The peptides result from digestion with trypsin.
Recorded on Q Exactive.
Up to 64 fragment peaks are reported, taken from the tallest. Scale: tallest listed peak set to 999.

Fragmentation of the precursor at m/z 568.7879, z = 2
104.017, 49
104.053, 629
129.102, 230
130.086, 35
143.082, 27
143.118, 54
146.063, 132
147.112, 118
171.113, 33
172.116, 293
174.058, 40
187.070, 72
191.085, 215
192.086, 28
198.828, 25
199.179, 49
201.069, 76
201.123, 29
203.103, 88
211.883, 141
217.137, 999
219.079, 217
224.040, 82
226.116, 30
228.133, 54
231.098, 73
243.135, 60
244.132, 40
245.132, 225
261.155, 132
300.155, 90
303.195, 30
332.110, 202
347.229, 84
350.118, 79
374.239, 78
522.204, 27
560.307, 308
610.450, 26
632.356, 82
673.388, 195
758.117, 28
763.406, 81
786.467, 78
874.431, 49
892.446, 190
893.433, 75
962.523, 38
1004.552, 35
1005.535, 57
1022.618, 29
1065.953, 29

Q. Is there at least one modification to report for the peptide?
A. No, there is none to report.

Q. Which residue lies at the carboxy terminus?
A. K = lysine.

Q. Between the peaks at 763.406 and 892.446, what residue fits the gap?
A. The step is 129.040; glutamate (E) has residue mass 129.043 and matches it.

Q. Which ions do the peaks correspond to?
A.
- y1, 147.11
- y3, 347.23
- y6, 632.36
- y7, 763.41
- y8, 892.45
- y9, 1005.54
- b2, 245.13
- y1-H2O, 129.10
- y1-NH3, 130.09
- y8-H2O, 874.43
- a2, 217.14
- internal-GI-CO, 143.12
- internal-GI, 171.11
- internal-SL, 201.12
- internal-IE, 243.14
- imm. M, 104.05

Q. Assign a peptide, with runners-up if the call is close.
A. MIEMGIDSLK
Est. probability: 99%

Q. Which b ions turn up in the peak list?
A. b2.

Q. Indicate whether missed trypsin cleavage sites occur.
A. Missed cleavages: none.

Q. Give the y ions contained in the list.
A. y1, y3, y6, y7, y8 and y9.

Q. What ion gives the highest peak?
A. The m/z 217.137 peak is a2, meaning the first 2 residues (MI), charge 1+, minus CO.